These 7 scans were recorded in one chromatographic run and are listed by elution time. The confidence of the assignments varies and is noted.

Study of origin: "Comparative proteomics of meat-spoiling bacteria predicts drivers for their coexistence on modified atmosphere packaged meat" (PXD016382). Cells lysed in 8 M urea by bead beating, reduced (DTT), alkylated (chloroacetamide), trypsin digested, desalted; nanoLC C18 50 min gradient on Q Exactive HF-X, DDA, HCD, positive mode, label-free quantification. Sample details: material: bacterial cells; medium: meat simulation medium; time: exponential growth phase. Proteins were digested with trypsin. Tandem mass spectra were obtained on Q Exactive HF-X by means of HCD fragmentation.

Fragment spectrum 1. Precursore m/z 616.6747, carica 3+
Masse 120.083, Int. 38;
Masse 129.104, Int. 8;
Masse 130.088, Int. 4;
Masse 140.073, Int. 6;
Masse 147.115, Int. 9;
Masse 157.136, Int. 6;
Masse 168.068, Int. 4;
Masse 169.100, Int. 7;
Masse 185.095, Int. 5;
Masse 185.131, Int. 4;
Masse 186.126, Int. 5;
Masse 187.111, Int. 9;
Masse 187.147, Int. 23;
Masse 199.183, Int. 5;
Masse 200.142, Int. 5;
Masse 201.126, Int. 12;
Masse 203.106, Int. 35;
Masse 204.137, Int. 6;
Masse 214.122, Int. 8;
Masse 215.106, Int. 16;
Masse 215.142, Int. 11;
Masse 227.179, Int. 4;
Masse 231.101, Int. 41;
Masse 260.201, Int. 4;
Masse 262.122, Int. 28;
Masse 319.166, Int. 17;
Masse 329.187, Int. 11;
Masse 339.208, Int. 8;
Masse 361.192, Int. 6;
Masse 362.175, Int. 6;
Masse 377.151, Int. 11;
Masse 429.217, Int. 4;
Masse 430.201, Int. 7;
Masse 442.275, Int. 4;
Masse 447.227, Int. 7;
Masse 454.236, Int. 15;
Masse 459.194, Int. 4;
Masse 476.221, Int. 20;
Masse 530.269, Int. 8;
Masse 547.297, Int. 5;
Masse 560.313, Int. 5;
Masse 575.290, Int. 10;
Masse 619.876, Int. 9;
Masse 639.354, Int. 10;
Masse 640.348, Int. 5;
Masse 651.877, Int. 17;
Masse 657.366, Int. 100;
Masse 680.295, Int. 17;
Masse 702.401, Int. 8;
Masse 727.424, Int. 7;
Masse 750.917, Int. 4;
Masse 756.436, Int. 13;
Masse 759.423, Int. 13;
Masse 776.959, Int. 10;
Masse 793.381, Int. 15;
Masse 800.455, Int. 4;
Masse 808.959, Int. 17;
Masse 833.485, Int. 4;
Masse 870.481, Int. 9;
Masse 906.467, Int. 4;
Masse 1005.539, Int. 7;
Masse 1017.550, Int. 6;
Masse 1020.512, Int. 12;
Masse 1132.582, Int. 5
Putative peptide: TEVNTPLSRPITM(+15.99)MIK isolated at M+1
Match probability: 45%
Other candidates: TEVNTPLSRPITMM(+15.99)IK isolated at M+1, 40%
Species: Brochothrix thermosphacta
Explained peaks (first sequence): 129.104 (y1-H2O) | 130.088 (y1-NH3) | 147.115 (y1) | 203.106 (a2) | 231.101 (b2) | 260.201 (y2) | 619.876 (y11-CH4SO++) | 651.877 (y11++) | 702.401 (y12++) | 727.424 (y13-CH4SO++) | 750.917 (y13-NH3++) | 759.423 (y13++) | 776.959 (y14-CH4SO++) | 808.959 (y14++)

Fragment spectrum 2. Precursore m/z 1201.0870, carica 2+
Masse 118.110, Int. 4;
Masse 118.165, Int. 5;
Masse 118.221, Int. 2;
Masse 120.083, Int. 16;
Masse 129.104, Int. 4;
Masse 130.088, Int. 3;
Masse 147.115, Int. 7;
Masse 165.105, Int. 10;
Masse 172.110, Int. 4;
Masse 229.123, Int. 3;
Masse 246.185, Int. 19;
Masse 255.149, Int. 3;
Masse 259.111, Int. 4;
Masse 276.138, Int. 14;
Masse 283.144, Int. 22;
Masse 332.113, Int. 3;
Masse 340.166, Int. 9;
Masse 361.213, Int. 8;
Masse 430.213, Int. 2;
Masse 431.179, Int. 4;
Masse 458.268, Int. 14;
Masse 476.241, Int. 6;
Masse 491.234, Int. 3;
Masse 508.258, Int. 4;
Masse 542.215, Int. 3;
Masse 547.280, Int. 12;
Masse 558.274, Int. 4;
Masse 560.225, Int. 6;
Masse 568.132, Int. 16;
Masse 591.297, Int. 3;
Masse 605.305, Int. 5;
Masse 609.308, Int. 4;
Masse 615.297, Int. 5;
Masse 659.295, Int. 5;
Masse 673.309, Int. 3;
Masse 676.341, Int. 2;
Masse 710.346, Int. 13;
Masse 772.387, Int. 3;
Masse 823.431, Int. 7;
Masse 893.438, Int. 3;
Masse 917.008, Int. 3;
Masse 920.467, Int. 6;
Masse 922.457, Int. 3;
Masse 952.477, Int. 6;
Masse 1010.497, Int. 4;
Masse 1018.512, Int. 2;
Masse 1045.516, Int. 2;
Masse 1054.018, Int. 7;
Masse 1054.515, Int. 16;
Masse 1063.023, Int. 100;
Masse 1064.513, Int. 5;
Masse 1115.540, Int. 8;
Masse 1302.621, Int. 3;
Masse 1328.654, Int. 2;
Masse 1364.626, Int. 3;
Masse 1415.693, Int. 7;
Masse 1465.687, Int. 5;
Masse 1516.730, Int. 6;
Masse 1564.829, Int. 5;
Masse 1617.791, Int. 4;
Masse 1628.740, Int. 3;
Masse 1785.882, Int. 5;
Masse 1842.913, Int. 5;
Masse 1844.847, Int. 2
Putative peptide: FQPGQGPATTSNVYELYADDVK isolated at M+1
Match probability: 99%
Other candidates: n/a
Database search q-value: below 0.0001 | Residues the ladder does not order: F1-Q2, P3-G4, P7-A8, N12-V13
Explained peaks: 120.083 (imm F) | 129.104 (y1-H2O) | 130.088 (y1-NH3) | 147.115 (y1) | 246.185 (y2) | 259.111 (b2-NH3) | 276.138 (b2) | 283.144 (int(QPG)) | 340.166 (int(PGQG)) | 361.213 (y3) | 430.213 (b4) | 476.241 (y4) | 508.258 (int(PGQGPA)) | 547.280 (y5) | 558.274 (b5) | 615.297 (b6) | 710.346 (y6) | 823.431 (y7) | 893.438 (y16++) | 952.477 (y8) | 1054.018 (y20-H2O++) | 1054.515 (b11-H2O) | 1063.023 (y20++) | 1115.540 (y9) | 1328.654 (y11) | 1415.693 (y12) | 1516.730 (y13) | 1617.791 (y14) | 1785.882 (y16) | 1842.913 (y17)

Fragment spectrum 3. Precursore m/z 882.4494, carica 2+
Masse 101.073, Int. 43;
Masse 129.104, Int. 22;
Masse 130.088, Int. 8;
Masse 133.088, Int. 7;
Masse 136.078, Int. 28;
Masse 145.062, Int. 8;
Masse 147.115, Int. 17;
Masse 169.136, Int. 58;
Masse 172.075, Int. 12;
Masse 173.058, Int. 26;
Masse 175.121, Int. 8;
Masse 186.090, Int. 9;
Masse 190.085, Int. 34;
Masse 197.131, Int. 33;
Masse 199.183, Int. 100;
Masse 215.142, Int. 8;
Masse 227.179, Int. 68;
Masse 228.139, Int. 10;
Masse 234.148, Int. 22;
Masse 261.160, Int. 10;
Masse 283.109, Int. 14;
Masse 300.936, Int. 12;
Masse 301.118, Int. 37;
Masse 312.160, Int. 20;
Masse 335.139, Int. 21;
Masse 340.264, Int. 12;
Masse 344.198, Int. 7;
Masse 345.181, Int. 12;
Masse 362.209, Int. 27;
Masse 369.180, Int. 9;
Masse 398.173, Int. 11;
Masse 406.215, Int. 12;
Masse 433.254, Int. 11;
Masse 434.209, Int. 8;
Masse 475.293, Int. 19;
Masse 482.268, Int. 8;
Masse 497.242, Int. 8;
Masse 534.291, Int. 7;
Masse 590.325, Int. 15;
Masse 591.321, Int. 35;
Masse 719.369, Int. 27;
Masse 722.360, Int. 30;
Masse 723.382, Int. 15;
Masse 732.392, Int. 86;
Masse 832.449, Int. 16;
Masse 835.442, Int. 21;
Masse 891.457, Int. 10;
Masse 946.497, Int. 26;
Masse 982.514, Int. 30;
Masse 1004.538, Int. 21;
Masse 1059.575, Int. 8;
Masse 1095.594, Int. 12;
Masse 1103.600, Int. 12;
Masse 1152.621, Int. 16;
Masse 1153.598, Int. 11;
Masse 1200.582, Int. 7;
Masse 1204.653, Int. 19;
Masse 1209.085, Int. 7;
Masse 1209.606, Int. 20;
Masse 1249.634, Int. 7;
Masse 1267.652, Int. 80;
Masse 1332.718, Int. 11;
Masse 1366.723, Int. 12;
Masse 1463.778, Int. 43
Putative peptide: DGQPVN(+0.98)GLFLMGTATNK
Match probability: 99%
Other candidates: n/a
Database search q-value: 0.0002 | Species: Brochothrix thermosphacta | Residues the ladder does not order: D1-G2, T13-A14
Explained peaks: 101.073 (imm Q) | 129.104 (y1-H2O) | 130.088 (y1-NH3) | 145.062 (a2) | 147.115 (y1) | 169.136 (int(PV-CO)) | 173.058 (b2) | 186.090 (int(GQ)) | 197.131 (int(PV)) | 261.160 (y2) | 283.109 (b3-H2O) | 301.118 (b3) | 312.160 (int(PVN(+0.98))) | 344.198 (y3-H2O) | 345.181 (y3-NH3) | 362.209 (y3) | 369.180 (int(PVN(+0.98)G)) | 398.173 (b4) | 482.268 (int(PVN(+0.98)GL)) | 497.242 (b5) | 534.291 (y5) | 591.321 (y6) | 722.360 (y7) | 723.382 (y14-H2O++) | 732.392 (y14++) | 835.442 (y8) | 982.514 (y9) | 1095.594 (y10) | 1152.621 (y11) | 1249.634 (y12-H2O) | 1267.652 (y12) | 1366.723 (y13) | 1463.778 (y14)

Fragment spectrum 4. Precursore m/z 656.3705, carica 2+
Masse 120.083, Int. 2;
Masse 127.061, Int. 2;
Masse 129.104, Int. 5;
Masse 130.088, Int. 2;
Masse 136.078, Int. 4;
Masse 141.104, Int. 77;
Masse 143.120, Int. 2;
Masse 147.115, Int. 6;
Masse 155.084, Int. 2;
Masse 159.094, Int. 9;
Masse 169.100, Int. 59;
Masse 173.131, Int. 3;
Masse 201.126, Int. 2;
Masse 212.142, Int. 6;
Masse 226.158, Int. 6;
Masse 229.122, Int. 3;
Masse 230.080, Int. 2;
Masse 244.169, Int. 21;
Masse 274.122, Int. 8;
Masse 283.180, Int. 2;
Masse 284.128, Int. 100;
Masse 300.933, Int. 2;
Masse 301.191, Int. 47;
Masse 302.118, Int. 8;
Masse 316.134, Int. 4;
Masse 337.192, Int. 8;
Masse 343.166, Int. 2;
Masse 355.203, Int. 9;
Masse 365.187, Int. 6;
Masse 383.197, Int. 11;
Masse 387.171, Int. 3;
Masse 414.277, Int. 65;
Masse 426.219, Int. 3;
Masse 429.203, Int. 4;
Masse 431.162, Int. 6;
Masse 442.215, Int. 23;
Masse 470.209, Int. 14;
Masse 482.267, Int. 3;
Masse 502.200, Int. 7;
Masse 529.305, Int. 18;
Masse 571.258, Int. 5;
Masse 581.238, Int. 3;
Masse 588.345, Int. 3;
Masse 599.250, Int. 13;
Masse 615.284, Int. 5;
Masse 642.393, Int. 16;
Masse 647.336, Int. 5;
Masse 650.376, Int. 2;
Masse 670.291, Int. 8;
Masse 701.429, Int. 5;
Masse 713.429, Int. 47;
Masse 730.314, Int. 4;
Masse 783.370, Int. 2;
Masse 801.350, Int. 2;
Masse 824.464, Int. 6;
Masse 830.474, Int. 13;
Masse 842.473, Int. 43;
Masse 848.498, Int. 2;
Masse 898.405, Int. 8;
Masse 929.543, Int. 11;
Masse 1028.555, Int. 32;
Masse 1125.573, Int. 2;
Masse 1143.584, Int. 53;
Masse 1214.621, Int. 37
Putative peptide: EAT(-18.01)VVELNDLVK
Match probability: 55%
Other candidates: E(-18.01)ATVVELNDLVK, 35%; none of these, 10%
Species: Brochothrix thermosphacta
Explained peaks (first sequence): 129.104 (y1-H2O) | 130.088 (y1-NH3) | 147.115 (y1) | 284.128 (b3) | 355.203 (a4) | 365.187 (b4-H2O) | 383.197 (b4) | 482.267 (b5) | 588.345 (y5) | 701.429 (y6) | 830.474 (y7) | 929.543 (y8)

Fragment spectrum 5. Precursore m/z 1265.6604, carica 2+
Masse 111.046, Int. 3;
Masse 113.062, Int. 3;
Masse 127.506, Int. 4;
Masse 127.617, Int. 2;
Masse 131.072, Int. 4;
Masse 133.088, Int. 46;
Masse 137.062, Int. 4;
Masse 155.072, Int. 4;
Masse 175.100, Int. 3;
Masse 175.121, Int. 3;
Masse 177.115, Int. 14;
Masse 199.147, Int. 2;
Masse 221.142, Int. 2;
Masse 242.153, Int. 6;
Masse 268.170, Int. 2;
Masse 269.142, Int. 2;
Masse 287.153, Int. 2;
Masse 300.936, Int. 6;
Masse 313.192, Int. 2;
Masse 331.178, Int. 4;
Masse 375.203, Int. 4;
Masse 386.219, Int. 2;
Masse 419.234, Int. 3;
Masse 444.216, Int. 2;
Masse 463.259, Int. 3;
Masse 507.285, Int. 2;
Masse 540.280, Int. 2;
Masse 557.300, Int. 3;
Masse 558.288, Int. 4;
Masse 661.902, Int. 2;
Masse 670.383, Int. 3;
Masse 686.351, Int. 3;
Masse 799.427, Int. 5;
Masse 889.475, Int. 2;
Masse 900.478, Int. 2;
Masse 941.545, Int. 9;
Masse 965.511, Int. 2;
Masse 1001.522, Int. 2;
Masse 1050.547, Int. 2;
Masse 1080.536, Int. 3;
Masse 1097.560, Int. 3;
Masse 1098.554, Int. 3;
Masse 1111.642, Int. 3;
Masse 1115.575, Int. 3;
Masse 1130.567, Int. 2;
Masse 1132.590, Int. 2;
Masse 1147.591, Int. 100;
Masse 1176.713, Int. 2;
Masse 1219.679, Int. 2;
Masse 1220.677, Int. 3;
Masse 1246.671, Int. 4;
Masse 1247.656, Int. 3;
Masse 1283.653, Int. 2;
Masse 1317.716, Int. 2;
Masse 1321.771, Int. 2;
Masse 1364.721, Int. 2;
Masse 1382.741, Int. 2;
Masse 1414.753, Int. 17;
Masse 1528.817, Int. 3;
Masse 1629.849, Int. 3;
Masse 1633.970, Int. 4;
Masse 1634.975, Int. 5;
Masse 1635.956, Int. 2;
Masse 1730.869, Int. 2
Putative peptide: IQISDLETTNPAVPPNFC(+57.02)MILR isolated at M+1
Match probability: 90%
Other candidates: n/a
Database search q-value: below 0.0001 | Species: Brochothrix thermosphacta | Residues the ladder does not order: I1-Q2, I3-D5, P11-A12, P15-L21
Explained peaks: 175.121 (y1) | 242.153 (b2) | 268.170 (int(PAV)) | 444.216 (int(QISD)) | 540.280 (b5-NH3) | 557.300 (b5) | 670.383 (b6) | 799.427 (b7) | 900.478 (b8) | 1001.522 (b9) | 1050.547 (y8) | 1097.560 (b10-H2O) | 1098.554 (b10-NH3) | 1115.575 (b10) | 1130.567 (y9-NH3) | 1147.591 (y9) | 1246.671 (y10) | 1283.653 (b12) | 1364.721 (b13-H2O) | 1382.741 (b13) | 1414.753 (y12) | 1629.849 (y14)

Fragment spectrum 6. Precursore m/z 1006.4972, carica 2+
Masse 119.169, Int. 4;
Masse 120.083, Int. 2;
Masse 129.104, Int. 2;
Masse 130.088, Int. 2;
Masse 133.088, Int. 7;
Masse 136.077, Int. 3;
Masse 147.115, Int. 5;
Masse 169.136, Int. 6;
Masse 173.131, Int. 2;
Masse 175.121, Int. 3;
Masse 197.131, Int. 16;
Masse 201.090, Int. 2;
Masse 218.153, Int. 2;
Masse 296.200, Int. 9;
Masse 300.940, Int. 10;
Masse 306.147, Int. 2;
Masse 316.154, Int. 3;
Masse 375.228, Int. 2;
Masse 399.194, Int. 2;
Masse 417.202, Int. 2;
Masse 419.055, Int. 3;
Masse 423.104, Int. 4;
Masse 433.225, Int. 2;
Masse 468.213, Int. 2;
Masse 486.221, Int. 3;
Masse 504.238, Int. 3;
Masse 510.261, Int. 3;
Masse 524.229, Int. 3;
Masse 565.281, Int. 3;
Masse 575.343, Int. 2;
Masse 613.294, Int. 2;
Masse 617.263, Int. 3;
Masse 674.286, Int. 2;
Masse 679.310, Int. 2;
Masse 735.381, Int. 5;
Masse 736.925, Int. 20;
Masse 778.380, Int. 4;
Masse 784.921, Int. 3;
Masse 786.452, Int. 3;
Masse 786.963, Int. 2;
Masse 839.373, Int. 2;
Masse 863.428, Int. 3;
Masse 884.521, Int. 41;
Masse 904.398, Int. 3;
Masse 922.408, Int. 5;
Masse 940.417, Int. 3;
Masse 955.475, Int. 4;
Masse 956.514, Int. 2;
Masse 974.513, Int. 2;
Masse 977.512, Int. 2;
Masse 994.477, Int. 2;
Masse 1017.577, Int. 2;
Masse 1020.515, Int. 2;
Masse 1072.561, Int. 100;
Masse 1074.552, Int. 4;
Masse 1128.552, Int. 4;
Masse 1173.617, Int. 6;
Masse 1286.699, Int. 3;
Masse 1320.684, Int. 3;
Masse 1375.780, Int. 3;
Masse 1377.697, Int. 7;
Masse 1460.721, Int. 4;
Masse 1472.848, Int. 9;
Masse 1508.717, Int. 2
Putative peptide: SLDTSMGFTP(+15.99)LE(-18.01)GLTMGTR
Match probability: 20%
Other candidates: SLDTSMGFTPLEGLT(-18.01)M(+15.99)GTR, 10%; SLDTSMGFTPLEGLTM(+15.99)GT(-18.01)R, 5%; SLDTSMGFTPLE(-18.01)GLTM(+15.99)GTR, 5%; none of these, 60%
Explained peaks (first sequence): 120.083 (imm F) | 173.131 (a2) | 175.121 (y1) | 306.147 (int(GFT)) | 316.154 (b3) | 399.194 (b4-H2O) | 417.202 (b4) | 486.221 (b5-H2O) | 504.238 (b5) | 565.281 (y5) | 617.263 (b6-H2O) | 674.286 (b7-H2O) | 735.381 (y7) | 839.373 (b8) | 922.408 (b9-H2O) | 940.417 (b9) | 1072.561 (y10) | 1173.617 (y11) | 1320.684 (y12) | 1377.697 (y13) | 1508.717 (y14)

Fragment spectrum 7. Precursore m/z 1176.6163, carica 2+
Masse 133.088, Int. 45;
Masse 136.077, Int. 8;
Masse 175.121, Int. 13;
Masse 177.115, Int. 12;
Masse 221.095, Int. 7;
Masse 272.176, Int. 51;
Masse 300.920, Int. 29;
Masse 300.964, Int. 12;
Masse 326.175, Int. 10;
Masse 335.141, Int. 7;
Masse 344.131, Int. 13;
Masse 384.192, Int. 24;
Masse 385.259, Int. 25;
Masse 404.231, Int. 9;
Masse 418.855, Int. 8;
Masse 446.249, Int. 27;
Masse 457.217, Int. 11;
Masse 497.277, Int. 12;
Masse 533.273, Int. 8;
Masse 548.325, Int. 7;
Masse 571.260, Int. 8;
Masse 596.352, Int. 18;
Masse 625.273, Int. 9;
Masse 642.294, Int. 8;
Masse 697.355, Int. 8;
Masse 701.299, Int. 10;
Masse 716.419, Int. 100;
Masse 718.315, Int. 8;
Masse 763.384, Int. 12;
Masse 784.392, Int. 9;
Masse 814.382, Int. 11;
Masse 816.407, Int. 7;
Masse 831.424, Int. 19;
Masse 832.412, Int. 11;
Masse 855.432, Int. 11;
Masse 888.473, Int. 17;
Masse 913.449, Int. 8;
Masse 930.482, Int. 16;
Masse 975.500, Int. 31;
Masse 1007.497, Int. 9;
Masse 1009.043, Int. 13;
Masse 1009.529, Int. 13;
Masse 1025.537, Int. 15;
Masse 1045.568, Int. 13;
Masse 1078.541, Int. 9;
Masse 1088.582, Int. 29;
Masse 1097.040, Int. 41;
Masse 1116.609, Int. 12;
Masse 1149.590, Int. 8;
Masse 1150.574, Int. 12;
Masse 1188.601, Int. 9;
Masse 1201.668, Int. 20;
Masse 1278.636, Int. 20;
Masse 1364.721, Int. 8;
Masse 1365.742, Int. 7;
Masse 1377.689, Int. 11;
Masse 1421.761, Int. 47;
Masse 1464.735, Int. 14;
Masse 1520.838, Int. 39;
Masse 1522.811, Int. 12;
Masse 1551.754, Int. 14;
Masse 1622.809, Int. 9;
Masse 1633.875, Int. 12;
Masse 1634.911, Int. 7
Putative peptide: GYNPTGQIVGYLLSGDPAYIPR isolated at M+1
Match probability: 90%
Other candidates: n/a
Residues the ladder does not order: G1-Y2, P4-Q7, P17-A18
Explained peaks: 136.077 (imm Y) | 175.121 (y1) | 221.095 (b2) | 272.176 (y2) | 335.141 (b3) | 384.192 (int(PTGQ)) | 385.259 (y3) | 497.277 (int(PTGQI)) | 548.325 (y4) | 701.299 (b7-NH3) | 716.419 (y6) | 718.315 (b7) | 814.382 (b8-NH3) | 831.424 (y7) | 888.473 (y8) | 913.449 (b9-NH3) | 930.482 (b9) | 975.500 (y9) | 1009.043 (y19++) | 1088.582 (y10) | 1150.574 (b11) | 1201.668 (y11) | 1364.721 (y12) | 1421.761 (y13) | 1520.838 (y14) | 1633.875 (y15)